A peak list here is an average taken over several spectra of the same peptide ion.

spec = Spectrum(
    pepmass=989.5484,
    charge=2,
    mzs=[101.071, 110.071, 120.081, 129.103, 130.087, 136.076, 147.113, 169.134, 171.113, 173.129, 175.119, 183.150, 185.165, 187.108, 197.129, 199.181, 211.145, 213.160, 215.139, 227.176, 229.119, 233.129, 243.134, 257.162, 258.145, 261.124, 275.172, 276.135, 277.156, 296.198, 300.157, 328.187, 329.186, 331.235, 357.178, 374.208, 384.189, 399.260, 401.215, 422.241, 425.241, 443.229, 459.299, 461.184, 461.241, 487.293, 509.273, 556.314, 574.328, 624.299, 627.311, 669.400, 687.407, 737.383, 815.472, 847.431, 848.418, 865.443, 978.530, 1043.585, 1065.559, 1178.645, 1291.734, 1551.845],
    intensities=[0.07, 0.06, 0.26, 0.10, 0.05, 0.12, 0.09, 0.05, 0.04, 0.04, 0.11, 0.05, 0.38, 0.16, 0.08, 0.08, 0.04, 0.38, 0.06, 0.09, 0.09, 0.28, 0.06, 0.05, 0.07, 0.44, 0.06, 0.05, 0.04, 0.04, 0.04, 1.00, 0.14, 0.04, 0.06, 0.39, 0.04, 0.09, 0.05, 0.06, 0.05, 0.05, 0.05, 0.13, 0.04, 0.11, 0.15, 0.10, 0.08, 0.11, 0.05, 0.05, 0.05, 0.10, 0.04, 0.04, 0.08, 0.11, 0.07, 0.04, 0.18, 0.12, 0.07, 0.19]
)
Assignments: y1 = 147.113, y2 = 275.172, y3 = 422.241, y4 = 509.273, y5 = 624.299, y6 = 737.383, y7 = 865.443, y8 = 978.530, y9 = 1065.559, y10 = 1178.645, y11 = 1291.734, y13 = 1551.845, b2 = 213.160, b3 = 328.187, y1-H2O = 129.103, y1-NH3 = 130.087, y2-H2O = 257.162, y2-NH3 = 258.145, y7-H2O = 847.431, y7-NH3 = 848.418, a2 = 185.165, internal VP-CO = 169.134, internal VP = 197.129, internal LL-CO = 199.181, internal LL = 227.176, internal LD = 229.119, internal PY-CO = 233.129, internal PY = 261.124, internal FQ = 276.135, internal YL = 277.156, internal SIQ = 329.186, internal QLD = 357.178, internal PYL = 374.208, internal LDVP = 425.241, internal PYLL = 487.293, internal PYLLS = 574.328, internal PYLLSI = 687.407, imm. Q = 101.071, imm. F = 120.081, imm. Y = 136.076
Candidates:
#1 VLDVPYLLSIQLDSFQK | 99%
Bond coverage: 14 of 16
Species: Escherichia coli
Stretches of unproven order: V1-L2, P5-Y6

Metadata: The sample analysed here came from Escherichia coli. These are HCD spectra.